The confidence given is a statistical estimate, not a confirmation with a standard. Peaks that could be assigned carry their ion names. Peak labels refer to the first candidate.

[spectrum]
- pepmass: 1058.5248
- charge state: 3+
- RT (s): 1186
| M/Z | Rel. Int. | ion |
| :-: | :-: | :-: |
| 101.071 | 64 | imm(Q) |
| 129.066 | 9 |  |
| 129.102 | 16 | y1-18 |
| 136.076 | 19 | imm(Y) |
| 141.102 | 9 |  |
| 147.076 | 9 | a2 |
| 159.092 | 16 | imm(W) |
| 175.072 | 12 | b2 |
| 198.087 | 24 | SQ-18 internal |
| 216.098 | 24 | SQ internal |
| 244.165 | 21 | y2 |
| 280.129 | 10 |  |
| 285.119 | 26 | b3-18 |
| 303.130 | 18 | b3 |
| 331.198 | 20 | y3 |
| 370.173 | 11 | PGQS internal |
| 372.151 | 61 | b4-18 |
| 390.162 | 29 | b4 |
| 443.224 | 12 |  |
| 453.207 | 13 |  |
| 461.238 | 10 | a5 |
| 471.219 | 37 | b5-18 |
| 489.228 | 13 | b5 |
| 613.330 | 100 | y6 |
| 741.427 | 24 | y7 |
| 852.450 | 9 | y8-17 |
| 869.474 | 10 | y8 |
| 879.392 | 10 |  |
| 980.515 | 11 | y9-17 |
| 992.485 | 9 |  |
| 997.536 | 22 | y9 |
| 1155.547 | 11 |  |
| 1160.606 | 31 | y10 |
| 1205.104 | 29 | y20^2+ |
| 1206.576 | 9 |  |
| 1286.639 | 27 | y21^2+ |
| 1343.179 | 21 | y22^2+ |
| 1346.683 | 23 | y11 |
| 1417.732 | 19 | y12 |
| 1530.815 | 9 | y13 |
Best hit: SSQSVLYSSNQK[Carbamidomethyl]NYLAWYQQKPGQSPK [65%]; anything else [35%]

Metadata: Protein cleavage by trypsin. Spectra from Q Exactive HF, fragmentation method HCD.